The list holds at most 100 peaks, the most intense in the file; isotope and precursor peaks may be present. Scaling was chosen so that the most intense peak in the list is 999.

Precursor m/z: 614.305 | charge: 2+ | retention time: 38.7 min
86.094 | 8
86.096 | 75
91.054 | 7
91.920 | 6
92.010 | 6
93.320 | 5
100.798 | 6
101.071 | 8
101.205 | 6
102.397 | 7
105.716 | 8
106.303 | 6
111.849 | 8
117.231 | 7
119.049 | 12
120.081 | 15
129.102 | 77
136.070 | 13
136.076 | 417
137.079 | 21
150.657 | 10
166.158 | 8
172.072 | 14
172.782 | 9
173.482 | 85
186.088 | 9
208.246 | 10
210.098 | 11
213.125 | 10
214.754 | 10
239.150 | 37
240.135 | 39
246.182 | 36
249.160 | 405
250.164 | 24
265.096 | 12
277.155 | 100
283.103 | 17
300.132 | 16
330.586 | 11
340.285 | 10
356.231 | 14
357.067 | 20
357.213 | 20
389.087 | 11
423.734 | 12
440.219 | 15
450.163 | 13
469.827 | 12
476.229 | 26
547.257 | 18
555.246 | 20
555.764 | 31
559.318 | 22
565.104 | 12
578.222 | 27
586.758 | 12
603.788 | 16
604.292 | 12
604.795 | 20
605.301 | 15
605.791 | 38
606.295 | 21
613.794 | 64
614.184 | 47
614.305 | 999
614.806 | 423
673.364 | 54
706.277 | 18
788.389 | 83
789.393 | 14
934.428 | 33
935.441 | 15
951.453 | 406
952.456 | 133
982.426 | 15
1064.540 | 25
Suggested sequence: YIYDNGQQKV (prob. 99%)
Mods: none
Matched intensity: 82%
Stretches of unproven order: G6-Q8
Peak assignments: 86.096 immonium L/I; 101.071 immonium Q; 136.076 immonium Y; 137.079 immonium Y iso1; 172.072 NG internal; 186.088 GQ internal; 246.182 y2; 249.160 a2; 250.164 a2 iso1; 277.155 b2; 300.132 NGQ internal; 356.231 y3-H2O; 357.213 y3-NH3; 440.219 b3; 450.163 YDNG internal; 476.229 y8^2+; 547.257 b9-NH3^2+; 555.246 b4; 555.764 b9^2+; 559.318 y5; 605.791 precursor-NH3^2+; 606.295 precursor-NH3^2+ iso1; 614.305 precursor^2+; 614.806 precursor^2+ iso1; 673.364 y6; 788.389 y7; 789.393 y7 iso1; 934.428 y8-NH3; 951.453 y8; 952.456 y8 iso1; 982.426 b8; 1064.540 y9

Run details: The specimen is from Homo sapiens. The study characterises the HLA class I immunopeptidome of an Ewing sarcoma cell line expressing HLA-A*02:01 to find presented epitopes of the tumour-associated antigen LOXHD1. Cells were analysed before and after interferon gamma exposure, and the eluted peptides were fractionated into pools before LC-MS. The sample: run type: fraction series; strain: SK-N-MC expressing HLA-A*02:01; material: cells; health: Ewing sarcoma; treatment: interferon gamma; dose: 100 IU/mL; time: 24 h; extract: HLA class I peptides (bb7.2 immunoprecipitation); fraction: 2. Sample preparation did not include digestion with a protease. Which instrument and fragmentation? Orbitrap Fusion and HCD.